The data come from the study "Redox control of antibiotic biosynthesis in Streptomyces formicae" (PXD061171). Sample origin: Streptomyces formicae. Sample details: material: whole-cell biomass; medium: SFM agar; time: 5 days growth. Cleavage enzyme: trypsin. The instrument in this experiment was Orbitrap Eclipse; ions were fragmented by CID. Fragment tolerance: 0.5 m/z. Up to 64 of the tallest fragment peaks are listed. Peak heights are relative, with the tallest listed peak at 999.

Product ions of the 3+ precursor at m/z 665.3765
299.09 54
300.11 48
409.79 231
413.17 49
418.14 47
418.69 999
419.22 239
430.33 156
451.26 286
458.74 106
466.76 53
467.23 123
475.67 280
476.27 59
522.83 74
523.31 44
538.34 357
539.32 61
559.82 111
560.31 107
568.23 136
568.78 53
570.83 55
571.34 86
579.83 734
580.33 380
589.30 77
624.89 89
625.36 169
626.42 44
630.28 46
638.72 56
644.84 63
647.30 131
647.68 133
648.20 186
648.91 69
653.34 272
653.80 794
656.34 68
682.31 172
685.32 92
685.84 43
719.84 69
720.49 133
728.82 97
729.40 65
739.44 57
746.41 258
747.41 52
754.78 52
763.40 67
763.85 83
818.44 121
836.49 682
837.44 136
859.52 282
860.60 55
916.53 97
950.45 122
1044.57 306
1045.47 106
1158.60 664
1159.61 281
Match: (tmtpro)-AALGELGQNPGGSSK(tmtpro), 99%
Theoretical neutral mass: 1993.1089 Da; Mass error: -0.6 ppm; From protein: HTH cro/C1-type domain-containing protein (KY5_4912, A0A291QDP2); Location: 108-122; Measured neutral mass: 1993.108 Da
Explained peaks: y6++ at 418.69, a2 at 419.22, y1 at 451.26, b7++ at 458.74, y7-H2O++ at 466.76, y7++ at 475.67, b8++ at 522.83, y2 at 538.34, y2 13C at 539.32, b3 at 560.31, y9++ at 568.23, b9-H2O++ at 570.83, b9++ at 579.83, y10++ at 624.89, y3 at 625.36, y3 13C at 626.42, y4 at 682.31, b12++ at 685.32, b13-H2O++ at 719.84, b13++ at 728.82, y5 at 739.44, b5 at 746.41, b5 13C at 747.41, b14-H2O++ at 763.40, y6-H2O at 818.44, y6 at 836.49, y6 13C at 837.44, b6 at 859.52, b6 13C at 860.60, b7 at 916.53, y7 at 950.45, b8 at 1044.57, b8 13C at 1045.47, b9 at 1158.60, b9 13C at 1159.61